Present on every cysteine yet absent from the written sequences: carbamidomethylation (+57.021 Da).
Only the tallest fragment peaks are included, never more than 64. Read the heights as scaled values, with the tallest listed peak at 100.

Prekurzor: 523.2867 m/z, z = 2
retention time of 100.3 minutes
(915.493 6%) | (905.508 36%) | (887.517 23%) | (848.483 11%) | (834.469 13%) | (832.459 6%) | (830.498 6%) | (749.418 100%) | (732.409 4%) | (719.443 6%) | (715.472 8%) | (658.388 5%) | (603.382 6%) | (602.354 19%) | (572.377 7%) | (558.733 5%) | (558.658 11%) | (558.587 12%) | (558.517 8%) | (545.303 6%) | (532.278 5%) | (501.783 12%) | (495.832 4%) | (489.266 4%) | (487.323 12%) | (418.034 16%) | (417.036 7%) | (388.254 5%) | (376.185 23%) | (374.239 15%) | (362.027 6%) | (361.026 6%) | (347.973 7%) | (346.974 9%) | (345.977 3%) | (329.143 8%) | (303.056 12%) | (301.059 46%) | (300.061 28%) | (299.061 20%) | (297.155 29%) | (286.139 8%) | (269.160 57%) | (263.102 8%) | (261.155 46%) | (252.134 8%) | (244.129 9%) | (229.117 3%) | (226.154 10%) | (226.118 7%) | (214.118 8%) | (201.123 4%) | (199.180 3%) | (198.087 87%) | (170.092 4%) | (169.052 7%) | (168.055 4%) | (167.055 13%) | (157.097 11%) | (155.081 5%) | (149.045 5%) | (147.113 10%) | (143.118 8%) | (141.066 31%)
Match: [+43.0058]-PGVFDLINK 99%
Modified residues: carbamylation on the N-terminus
Molecular formula: C48H76N12O14
Calculated mass: 1044.5604 Da
Matched intensity: 56%
Source protein: Enoyl-CoA delta isomerase 2 (ECI2, O75521)
Protein's organism: Homo sapiens
Ion assignments: b1 at 141.066; y1 at 147.113; internal-GV at 157.097; a2 at 170.092; b2 at 198.087; internal-DL-28 at 201.123; internal-DL at 229.117; y2-17 at 244.129; y2 at 261.155; internal-FD at 263.102; a3 at 269.160; b3 at 297.155; y3 at 374.239; internal-FDL at 376.185; y4 at 487.323; internal-FDLI at 489.266; y5 at 602.354; y6 at 749.418; y7 at 848.483; y8 at 905.508

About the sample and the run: The sample was taken from Homo sapiens. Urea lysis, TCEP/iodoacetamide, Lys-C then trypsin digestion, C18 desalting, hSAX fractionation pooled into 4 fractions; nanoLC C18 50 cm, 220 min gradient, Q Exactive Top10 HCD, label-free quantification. The sample: strain: NB4; material: cells; medium: RPMI-1640; method: label-free nanoLC-MS/MS, Q Exactive, Top10 HCD. The protease used was trypsin. Precursors were fragmented using HCD.